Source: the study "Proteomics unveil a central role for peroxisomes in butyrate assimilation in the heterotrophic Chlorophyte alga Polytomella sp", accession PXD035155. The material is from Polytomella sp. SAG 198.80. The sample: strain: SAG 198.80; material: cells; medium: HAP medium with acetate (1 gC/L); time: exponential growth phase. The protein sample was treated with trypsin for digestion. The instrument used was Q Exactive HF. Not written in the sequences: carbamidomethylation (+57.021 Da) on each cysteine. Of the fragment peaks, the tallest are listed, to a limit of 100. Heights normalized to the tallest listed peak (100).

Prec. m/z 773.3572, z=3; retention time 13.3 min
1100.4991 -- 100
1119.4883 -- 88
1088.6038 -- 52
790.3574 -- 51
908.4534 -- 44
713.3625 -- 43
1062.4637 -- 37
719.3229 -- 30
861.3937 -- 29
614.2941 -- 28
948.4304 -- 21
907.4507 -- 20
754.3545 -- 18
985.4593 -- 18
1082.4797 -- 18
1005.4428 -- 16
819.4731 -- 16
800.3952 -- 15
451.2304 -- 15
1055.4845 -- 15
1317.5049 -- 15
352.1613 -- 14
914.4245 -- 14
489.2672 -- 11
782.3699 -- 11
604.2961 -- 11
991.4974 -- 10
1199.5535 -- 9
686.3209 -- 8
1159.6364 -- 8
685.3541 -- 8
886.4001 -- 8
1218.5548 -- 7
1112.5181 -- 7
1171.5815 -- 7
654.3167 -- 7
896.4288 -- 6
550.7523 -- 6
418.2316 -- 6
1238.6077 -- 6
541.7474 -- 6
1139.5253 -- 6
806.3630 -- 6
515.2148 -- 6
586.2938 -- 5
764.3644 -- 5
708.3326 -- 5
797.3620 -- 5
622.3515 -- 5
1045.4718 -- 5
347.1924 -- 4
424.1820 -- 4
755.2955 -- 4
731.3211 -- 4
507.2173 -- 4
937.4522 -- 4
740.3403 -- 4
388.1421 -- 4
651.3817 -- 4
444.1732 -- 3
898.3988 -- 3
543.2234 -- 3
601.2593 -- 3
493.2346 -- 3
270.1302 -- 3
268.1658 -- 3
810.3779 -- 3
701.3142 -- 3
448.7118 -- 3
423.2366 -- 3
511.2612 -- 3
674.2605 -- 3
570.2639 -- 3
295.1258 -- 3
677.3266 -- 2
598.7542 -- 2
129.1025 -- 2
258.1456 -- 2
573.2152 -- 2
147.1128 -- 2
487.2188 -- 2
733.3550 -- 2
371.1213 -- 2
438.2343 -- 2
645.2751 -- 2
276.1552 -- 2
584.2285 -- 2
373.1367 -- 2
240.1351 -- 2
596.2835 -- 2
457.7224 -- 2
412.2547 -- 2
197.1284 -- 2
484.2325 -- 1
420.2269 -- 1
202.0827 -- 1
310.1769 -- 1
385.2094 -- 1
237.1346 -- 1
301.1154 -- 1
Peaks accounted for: y1 +K (147.1128), y2 +E (276.1552), y3 +A (347.1924), y4 +A (418.2316), y5 +A (489.2672), y6 +D (604.2961), y7 +D (719.3229), y8 +A (790.3574), y9 +A (861.3937), y10 +S (948.4304), y11 +G (1005.4428), y12 +G (1062.4637), y13 +G (1119.4883), y14 +V (1218.5548), b3 +VDH (352.1613), b4 +V (451.2304), b5 +Y (614.2941), b6 +V (713.3625), b7 +S (800.3952), b8 +N (914.4245), b8(2+) (457.7224), b9 +A (985.4593), b9(2+) (493.2346), b10 +D (1100.4991), b10(2+) (550.7523), b11 +V (1199.5535), y1-H2O (129.1025), y2-H2O (258.1456), y7-H2O (701.3142), b5-H2O (596.2835), b8-H2O (896.4288), b8-H2O(2+) (448.7118), b9-H2O(2+) (484.2325), b10-H2O (1082.4797), b10-H2O(2+) (541.7474), a4 (423.2366), a5 (586.2938), a11 (1171.5815), SN internal (202.0827), HV internal (237.1346), NAD internal (301.1154), AADD internal (373.1367)
Candidate peptides:
#1 VDHVYVSNADVGGGSAADDAAAEK	confident
Modified residues: none
Formula: C96H148N28O39
Error: +1.7 ppm
Intensity explained: 63%
Backbone bonds with an ion: 21 of 23
Precursor neutral mass: 2317.050 Da